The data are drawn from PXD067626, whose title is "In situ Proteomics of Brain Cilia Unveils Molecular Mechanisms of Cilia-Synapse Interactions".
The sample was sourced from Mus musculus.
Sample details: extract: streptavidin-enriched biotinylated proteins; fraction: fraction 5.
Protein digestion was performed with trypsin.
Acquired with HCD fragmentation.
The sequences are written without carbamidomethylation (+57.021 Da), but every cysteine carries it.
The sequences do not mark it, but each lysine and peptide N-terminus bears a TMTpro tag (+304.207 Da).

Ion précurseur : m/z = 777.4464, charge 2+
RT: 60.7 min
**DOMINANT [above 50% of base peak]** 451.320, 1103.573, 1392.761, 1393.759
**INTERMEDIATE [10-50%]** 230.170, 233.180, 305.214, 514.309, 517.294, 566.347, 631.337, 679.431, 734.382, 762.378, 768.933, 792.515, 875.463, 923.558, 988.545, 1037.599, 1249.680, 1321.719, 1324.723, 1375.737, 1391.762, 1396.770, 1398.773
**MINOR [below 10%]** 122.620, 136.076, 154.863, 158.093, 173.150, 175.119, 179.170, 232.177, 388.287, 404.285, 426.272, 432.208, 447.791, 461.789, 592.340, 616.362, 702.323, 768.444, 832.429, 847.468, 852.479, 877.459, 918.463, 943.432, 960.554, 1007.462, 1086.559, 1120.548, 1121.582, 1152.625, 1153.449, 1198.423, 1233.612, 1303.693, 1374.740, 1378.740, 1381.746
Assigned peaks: 305.214 (tag ion), 451.320 (y1), 517.294 (b2), 566.347 (y2), 631.337 (b3), 679.431 (y3), 734.382 (a4), 762.378 (b4), 768.444 (precursor-H2O 2+), 768.933 (precursor-NH3 2+), 792.515 (y4), 847.468 (a5), 875.463 (b5), 923.558 (y5), 960.554 (a6), 988.545 (b6), 1037.599 (y6), 1103.573 (b7), 1152.625 (y7)
Sequences that fit:
1) PDNMLLDK (confidence 0.99)
Modified residues: only the fixed ones
Calculated monoisotopic mass: 1552.8780 Da
Bonds covered: 7 of 7
Precursor neutral mass: 1552.878 Da
Stretches of unproven order: none